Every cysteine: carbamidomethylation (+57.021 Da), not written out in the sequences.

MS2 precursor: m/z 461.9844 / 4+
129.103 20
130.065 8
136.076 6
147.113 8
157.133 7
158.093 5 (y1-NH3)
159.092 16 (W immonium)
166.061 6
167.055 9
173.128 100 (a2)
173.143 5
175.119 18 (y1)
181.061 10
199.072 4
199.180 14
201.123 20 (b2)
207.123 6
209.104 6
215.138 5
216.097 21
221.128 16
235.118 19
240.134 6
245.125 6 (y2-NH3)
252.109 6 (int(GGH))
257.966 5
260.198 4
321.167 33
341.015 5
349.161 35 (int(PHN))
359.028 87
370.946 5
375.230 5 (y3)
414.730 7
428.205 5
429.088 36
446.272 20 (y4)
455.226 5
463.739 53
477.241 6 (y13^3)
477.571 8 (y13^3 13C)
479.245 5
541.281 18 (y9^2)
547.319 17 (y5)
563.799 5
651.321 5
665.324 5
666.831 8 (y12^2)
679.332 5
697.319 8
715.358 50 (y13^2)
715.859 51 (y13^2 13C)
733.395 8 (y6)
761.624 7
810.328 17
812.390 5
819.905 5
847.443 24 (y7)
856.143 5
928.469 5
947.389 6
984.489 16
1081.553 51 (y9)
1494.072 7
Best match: SLSQPGGHPHNWTAISR
Estimated confidence: 99%
Elemental formula: C80H121N27O24
Explained intensity: 47%
Cleavages seen: 10 of 16
Species: Homo sapiens
Neutral mass: 1843.908 Da
Stretches of unproven order: S1-L2, S3-Q4, G6-H8, P9-H10, I15-S16

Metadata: The sample material stems from Homo sapiens. Conditions of this sample: material: cells; genotype: EGFR S1039A; treatment: EGF; extract: EGFR immunoprecipitate; method: AP-MS, Q Exactive. Method used for fragmentation: HCD.